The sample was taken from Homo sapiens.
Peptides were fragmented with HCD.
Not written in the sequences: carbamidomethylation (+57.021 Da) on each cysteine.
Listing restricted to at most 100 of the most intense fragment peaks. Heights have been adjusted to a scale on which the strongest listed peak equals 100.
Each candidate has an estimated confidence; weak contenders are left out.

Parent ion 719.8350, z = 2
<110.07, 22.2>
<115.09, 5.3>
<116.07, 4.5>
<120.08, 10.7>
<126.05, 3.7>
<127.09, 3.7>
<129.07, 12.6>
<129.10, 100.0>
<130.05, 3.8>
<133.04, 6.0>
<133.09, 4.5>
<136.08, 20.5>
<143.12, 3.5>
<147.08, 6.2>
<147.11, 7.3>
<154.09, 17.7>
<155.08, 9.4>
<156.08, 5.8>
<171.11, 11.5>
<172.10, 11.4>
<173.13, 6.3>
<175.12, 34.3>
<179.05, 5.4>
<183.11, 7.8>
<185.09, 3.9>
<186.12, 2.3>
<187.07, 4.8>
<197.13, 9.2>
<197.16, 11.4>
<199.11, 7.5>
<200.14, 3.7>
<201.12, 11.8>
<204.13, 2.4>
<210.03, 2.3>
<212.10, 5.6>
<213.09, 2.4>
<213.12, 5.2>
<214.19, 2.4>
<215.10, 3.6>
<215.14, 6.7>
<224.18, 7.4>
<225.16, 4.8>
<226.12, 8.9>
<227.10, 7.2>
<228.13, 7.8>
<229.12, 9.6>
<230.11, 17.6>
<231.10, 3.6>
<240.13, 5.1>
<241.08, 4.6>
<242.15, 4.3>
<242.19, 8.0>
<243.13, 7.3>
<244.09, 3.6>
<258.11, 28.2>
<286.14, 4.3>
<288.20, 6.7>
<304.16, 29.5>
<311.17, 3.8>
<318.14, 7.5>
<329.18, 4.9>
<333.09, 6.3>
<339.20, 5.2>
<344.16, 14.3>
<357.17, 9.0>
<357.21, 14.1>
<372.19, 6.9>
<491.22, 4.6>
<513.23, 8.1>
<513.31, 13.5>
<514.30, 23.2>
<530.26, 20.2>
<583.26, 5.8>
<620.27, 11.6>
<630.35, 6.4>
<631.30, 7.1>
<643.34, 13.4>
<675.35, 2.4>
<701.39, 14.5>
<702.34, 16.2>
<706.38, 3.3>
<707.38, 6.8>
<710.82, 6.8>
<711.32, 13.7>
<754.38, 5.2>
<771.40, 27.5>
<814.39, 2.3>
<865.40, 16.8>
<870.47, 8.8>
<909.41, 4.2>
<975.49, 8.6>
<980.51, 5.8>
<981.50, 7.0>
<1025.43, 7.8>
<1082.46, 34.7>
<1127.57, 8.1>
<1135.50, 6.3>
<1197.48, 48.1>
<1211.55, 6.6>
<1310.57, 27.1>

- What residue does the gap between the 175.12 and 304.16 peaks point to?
  The spacing of 129.04 matches glutamate (E), whose residue mass is 129.04.

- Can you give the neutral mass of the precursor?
  1437.655 Da = 2 × (m/z − 1.00728).

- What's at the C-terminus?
  R, that is, arginine.

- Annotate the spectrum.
  175.12: y1 +R
304.16: y2 +E
530.26: y4 +PE
865.40: y7 +FST
1025.43: y8 +C
1082.46: y9 +G
1197.48: y10 +D
1310.57: y11 +L
242.19: b2 +KL
357.21: b3 +D
909.41: b8
1135.50: b10 +PE
224.18: b2-H2O
225.16: b2-NH3
339.20: b3-H2O
214.19: a2
711.32: p-NH3++
286.14: internal LDG
333.09: internal DGC
120.08: immonium F
133.04: immonium C(cam)

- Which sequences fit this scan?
  KLDGCFSTPEER
Assignment confidence: 99%

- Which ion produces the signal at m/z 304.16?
  The peak at m/z 304.16 is the ion y2, which here means the last 2 residues (ER), charge 1+.

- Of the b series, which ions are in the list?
  b2, b3, b8 and b10.

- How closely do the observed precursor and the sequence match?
  A theoretical m/z of 719.8352 puts the error at -0.3 ppm.